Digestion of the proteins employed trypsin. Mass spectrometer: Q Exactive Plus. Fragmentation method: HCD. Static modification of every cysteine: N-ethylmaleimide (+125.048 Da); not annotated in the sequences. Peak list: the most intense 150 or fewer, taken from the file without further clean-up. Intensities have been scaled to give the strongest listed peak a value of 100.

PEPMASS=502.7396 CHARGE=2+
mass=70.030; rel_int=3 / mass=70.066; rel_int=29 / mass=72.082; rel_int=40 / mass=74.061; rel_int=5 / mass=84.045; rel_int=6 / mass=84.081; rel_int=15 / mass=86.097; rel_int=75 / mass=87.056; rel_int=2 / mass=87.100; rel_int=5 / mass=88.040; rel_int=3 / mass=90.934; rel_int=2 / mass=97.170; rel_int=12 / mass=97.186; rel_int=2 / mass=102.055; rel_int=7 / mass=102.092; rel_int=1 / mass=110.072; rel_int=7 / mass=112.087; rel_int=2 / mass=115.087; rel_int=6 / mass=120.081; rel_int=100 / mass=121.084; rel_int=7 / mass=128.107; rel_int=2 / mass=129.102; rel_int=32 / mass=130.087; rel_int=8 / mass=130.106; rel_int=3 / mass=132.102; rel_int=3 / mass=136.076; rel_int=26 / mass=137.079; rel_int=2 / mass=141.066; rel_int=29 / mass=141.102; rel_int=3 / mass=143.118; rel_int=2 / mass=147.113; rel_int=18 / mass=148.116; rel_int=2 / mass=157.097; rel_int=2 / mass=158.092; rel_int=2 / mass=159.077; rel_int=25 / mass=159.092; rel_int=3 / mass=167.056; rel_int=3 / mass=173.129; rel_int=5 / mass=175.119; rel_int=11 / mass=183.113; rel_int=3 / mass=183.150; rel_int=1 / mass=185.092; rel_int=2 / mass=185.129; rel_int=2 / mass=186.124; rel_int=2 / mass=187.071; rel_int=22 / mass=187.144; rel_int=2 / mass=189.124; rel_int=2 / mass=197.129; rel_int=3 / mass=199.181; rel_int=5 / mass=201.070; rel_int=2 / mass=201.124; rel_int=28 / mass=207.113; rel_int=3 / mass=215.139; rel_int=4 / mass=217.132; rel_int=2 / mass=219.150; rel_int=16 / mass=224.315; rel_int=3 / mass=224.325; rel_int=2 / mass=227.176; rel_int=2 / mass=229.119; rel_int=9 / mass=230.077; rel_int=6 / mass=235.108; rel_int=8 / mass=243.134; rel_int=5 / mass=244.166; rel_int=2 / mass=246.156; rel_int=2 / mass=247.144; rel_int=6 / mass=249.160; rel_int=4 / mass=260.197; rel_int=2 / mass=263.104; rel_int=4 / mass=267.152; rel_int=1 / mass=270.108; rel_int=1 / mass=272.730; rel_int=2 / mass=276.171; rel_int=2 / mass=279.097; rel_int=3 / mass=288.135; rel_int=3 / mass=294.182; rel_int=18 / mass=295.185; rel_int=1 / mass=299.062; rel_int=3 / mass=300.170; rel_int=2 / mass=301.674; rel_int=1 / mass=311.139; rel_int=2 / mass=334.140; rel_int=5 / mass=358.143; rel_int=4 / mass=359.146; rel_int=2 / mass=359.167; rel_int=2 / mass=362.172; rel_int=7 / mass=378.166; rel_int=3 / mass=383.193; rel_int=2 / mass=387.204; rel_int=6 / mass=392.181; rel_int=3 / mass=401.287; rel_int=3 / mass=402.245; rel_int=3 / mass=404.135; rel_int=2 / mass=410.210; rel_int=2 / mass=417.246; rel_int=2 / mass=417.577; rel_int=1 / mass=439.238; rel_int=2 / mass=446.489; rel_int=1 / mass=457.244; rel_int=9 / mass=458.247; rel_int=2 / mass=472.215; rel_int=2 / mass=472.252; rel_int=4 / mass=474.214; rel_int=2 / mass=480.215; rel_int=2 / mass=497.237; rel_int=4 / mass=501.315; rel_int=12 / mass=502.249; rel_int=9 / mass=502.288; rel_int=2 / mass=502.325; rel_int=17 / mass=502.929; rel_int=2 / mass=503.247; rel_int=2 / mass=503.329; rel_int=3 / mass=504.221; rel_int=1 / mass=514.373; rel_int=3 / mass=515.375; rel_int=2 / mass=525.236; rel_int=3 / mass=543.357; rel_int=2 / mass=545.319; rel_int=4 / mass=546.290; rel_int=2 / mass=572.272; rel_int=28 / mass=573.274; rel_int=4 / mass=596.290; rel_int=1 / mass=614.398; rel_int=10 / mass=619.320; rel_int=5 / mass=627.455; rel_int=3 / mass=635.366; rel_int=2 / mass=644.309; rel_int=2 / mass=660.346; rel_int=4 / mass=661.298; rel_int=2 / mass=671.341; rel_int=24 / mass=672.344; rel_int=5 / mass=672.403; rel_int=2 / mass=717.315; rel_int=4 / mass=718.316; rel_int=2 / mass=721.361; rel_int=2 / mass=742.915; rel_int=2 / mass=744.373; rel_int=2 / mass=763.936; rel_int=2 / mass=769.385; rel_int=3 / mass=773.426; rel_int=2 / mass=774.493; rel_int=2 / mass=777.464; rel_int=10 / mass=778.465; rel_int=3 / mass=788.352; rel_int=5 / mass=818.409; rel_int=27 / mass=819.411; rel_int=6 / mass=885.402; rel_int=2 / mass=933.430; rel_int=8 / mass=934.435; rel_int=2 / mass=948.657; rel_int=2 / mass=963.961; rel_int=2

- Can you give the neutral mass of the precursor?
  Neutral mass = 2 × (m/z − 1.00728) = 1003.465 Da.

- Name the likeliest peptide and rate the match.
  ADFVDYFK, probability 99%

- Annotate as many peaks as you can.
  120.08 -> immonium F, 72.08 -> immonium V, 129.10 -> y1-H2O, 572.27 -> y4, 818.41 -> y6, 136.08 -> immonium Y, 159.08 -> a2, 671.34 -> y5, 187.07 -> b2, 147.11 -> y1, 294.18 -> y2, 219.15 -> int(FV-CO), 84.08 -> immonium K-NH3, 457.24 -> y3, 933.43 -> y7, 235.11 -> int(DF-CO), 130.09 -> y1-NH3, 362.17 -> int(DFV), 121.08 -> immonium F 13C, 819.41 -> y6 13C, 247.14 -> int(FV), 672.34 -> y5 13C, 334.14 -> b3, 263.10 -> int(DF), 573.27 -> y4 13C, 130.11 -> y1-H2O 13C, 88.04 -> immonium D, 525.24 -> int(FVDY), 279.10 -> int(DY), 378.17 -> int(VDY), 311.14 -> int(YF), 276.17 -> y2-H2O, 458.25 -> y3 13C, 137.08 -> immonium Y 13C, 439.24 -> y3-H2O, 934.44 -> y7 13C, 148.12 -> y1 13C, 295.19 -> y2 13C
Probable second peptide in the scan: DLYIVNLR [z=2] - 175.12 -> y1, 229.12 -> b2, 392.18 -> b3, 402.25 -> y3, 501.32 -> y4, 614.40 -> y5, 777.46 -> y6